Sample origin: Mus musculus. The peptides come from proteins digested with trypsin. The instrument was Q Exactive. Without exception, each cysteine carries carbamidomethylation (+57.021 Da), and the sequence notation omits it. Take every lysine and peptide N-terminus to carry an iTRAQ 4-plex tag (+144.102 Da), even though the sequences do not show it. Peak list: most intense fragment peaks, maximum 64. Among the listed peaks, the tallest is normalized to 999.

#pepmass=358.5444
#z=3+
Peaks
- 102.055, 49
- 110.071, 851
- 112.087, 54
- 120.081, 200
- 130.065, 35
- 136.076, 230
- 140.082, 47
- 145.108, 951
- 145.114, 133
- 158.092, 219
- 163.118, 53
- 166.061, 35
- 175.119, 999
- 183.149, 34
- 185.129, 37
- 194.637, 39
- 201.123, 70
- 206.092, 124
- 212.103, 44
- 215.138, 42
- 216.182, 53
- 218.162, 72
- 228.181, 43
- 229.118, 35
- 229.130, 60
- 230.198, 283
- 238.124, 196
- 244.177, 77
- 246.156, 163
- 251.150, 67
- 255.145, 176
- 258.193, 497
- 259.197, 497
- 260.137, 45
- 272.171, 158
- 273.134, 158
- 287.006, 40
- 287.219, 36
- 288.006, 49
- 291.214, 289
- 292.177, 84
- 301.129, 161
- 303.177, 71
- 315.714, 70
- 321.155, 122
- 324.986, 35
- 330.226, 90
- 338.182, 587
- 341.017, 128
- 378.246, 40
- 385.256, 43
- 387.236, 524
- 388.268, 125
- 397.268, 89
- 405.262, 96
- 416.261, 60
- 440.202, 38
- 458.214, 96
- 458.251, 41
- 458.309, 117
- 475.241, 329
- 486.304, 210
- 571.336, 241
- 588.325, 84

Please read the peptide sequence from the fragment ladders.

Since the precursor at m/z 358.5444 has charge 3+, its neutral mass is 1072.611 Da.

y ladder from the C-terminus, baseline water + proton = 19.018:
y1 175.119: +156.101 = R
y2 338.182: +163.063 = Y
y3 475.241: +137.059 = H
y4 588.325: +113.084 = L/I
From the last y ion to the whole peptide (MH+): 485.29 = a gap, not read here

b series from the N-terminal end, starting value H+ (1.007):
b1 258.193: +257.186 = L/I with the terminal +144.10
b2 387.236: +129.043 = E
b3 486.304: +99.068 = V

Calculated mass 1072.615 Da; matched peptide LEVLHYR. The masses do not tell L from I, so that choice is not read from the ladders.

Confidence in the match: 99%
What each peak is: 175.12 is y1; 145.11 is intact tag; 110.07 is H immonium; 338.18 is y2; 387.24 is b2; 258.19 is b1; 475.24 is y3; 230.20 is a1; 136.08 is Y immonium; 158.09 is y1-NH3; 486.30 is b3; 238.12 is y3^2+; 301.13 is int(HY); 273.13 is int(HY-CO); 321.16 is y2-NH3; 458.31 is a3; 458.21 is y3-NH3; 588.33 is y4; 201.12 is int(EV-CO); 251.15 is int(LH); 112.09 is R-NH3 immonium; 102.06 is E immonium; 229.12 is int(EV)